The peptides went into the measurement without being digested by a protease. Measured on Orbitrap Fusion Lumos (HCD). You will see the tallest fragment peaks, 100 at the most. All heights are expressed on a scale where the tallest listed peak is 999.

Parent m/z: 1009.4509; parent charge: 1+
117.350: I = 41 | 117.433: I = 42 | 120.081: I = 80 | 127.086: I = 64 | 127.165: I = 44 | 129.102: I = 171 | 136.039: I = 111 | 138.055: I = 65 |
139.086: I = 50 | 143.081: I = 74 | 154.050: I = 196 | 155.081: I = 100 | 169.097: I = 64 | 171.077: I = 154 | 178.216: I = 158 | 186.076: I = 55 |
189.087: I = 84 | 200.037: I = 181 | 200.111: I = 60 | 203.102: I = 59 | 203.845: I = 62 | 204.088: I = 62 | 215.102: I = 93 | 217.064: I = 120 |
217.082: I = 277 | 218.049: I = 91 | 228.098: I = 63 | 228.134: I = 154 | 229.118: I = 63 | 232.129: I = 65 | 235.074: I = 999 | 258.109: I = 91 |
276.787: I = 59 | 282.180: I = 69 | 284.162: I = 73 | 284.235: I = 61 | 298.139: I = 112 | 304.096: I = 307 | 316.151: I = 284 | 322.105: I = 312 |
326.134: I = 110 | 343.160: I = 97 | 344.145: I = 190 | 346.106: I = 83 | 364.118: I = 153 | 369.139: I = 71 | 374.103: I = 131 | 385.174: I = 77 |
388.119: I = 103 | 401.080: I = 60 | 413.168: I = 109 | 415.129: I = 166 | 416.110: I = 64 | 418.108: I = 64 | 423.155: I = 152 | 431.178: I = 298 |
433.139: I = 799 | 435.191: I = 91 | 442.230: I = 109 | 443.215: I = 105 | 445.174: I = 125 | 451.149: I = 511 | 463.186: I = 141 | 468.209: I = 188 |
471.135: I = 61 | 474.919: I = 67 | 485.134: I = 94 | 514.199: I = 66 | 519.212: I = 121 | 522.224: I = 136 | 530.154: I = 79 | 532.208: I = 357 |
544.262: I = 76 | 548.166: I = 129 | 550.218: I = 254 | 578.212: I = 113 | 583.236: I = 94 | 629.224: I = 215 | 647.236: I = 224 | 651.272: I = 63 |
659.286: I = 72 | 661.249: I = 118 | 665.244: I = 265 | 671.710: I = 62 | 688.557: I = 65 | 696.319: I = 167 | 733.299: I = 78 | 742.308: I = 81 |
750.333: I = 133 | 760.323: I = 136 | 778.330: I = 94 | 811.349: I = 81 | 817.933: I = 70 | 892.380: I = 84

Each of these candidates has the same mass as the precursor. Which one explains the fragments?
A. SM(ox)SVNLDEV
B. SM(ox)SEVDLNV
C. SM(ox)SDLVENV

Answer: B
Compare the matched b and y ions: 3 for A, 8 for B and 6 for C.

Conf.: 99%
Matched peaks:
  171.077 b(2)-CH4SO
  232.129 y(2)
  235.074 b(2)
  258.109 b(3)-CH4SO
  298.139 int(SEV-H2O)
  316.151 int(SEV)
  322.105 b(3)
  326.134 int(EVD-H2O)
  343.160 int(DLN)
  344.145 int(EVD)
  346.106 int(M(ox)SE-H2O)
  364.118 int(M(ox)SE)
  423.155 a(4)
  431.178 int(SEVD)
  433.139 b(4)-H2O
  442.230 y(4)-H2O
  443.215 y(4)-NH3
  451.149 b(4)
  463.186 int(M(ox)SEV)
  522.224 a(5)
  532.208 b(5)-H2O
  550.218 b(5)
  647.236 b(6)-H2O
  665.244 b(6)
  750.333 a(7)
  760.323 b(7)-H2O
  778.330 b(7)
  892.380 b(8)